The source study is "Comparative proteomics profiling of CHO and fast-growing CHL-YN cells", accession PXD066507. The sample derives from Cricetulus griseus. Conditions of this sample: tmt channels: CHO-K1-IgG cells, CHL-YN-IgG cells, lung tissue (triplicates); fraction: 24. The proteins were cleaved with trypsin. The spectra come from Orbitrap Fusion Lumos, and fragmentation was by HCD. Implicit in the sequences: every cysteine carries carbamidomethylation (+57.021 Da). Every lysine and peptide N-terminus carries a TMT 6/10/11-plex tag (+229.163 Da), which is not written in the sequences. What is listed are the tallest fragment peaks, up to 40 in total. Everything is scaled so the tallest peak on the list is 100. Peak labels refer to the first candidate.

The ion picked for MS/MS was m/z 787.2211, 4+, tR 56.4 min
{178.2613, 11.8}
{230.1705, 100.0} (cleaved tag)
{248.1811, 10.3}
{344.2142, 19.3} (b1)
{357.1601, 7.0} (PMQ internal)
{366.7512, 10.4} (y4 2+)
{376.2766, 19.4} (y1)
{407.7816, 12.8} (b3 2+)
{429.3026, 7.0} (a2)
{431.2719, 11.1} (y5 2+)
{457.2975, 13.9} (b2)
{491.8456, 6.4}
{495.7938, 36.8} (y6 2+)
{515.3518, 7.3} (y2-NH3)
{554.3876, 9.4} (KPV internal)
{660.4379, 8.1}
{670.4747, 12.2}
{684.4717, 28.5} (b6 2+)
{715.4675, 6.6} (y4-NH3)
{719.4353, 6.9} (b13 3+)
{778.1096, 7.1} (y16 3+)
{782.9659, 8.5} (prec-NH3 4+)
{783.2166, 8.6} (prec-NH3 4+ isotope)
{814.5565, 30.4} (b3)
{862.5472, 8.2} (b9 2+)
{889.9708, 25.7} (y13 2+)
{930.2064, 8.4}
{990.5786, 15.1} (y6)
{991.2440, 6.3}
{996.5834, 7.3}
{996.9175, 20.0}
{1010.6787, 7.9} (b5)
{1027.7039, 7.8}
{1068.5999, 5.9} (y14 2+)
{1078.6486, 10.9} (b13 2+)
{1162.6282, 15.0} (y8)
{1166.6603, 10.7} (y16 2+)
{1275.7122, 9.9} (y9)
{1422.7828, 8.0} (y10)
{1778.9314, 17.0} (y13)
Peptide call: NLKPVKPMQFLGDEETVRK
Probability: 99%
PTMs: only the fixed ones | Elemental formula: C131[13C]16H245N31[15N]4O37S | Precursor mass error: +1.5 ppm | Intensity explained: 83% | Backbone bonds with an ion: 12 of 18 | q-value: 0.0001 | Neutral mass: 3144.855 Da